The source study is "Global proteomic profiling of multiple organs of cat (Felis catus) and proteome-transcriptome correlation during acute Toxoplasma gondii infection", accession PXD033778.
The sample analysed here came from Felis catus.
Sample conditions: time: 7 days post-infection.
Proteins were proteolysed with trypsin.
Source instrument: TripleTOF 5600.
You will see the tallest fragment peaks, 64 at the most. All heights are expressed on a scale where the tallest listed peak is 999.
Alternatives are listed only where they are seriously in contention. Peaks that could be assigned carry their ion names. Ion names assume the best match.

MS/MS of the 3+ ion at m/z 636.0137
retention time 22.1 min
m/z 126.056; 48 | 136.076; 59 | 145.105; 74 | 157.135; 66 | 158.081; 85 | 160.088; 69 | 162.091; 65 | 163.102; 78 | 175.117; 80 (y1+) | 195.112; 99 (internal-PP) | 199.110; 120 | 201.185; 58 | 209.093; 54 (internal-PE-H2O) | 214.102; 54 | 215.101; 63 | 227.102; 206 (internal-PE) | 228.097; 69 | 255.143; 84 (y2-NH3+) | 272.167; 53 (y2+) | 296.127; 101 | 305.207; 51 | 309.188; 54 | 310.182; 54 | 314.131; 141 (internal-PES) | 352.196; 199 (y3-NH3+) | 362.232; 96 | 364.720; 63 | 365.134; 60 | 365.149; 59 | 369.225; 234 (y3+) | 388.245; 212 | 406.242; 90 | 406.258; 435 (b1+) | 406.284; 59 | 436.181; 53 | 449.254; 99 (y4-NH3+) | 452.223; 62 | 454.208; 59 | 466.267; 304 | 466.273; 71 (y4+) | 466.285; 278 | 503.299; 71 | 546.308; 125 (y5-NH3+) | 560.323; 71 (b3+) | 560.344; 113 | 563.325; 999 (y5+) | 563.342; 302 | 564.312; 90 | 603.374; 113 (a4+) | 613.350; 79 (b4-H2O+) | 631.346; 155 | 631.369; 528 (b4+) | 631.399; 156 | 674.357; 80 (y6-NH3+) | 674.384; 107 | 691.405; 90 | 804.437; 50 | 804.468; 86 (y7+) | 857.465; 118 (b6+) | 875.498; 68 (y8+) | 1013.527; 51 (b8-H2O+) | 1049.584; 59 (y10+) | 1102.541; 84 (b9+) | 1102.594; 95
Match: [iTRAQ8plex]-TPGAPESSALQPPPPR 99%
Modified residues: an iTRAQ 8-plex tag on the N-terminus
Molecular formula: C77[13C]7H136N23[15N]O26
Monoisotopic mass: 1905.0263 Da
Cleavages seen: 11 of 15
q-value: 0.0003